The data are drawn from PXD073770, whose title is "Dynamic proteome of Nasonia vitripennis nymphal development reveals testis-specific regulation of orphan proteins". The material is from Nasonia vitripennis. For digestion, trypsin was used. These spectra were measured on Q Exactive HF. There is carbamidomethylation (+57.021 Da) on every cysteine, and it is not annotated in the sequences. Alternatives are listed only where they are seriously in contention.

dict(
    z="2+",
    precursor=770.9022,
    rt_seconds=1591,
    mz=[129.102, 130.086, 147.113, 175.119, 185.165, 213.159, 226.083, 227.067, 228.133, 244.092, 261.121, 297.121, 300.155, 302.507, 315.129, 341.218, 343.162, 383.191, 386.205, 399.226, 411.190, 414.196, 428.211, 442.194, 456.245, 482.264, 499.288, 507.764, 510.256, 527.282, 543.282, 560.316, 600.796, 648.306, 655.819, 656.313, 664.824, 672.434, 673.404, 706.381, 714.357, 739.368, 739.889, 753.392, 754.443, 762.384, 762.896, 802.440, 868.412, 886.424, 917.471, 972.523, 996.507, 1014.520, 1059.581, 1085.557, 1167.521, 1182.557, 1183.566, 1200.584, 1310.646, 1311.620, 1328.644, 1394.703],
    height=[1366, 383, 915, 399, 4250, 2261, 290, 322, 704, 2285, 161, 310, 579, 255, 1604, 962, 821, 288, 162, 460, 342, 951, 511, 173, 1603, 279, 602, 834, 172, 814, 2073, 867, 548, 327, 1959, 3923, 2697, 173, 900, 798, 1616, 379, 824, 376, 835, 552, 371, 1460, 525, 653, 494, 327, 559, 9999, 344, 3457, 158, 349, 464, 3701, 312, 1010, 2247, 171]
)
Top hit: IVQDAPDEIRQEK
Est. probability: 99%
Other candidates: -
Mods: none
Mass error: +0.4 ppm
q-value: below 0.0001
Observed mass: 1539.790 Da
Matched peaks:
129.102  y1-H2O
130.086  y1-NH3
147.113  y1
185.165  a2
213.159  b2
228.133  int(VQ)
244.092  int(QD)
315.129  int(QDA)
341.218  b3
343.162  int(VQD)
386.205  y3-H2O
414.196  int(VQDA)
456.245  b4
499.288  a5
507.764  y8^2
510.256  b5-NH3
527.282  b5
543.282  y9^2
560.316  y4
600.796  y10^2
655.819  y11-H2O^2
656.313  y11-NH3^2
664.824  y11^2
673.404  y5
714.357  y12^2
739.368  b7
762.384  precursor-NH3^2
802.440  y6
868.412  b8
917.471  y7
996.507  y8-H2O
1014.520  y8
1085.557  y9
1183.566  y10-NH3
1200.584  y10
1311.620  y11-NH3
1328.644  y11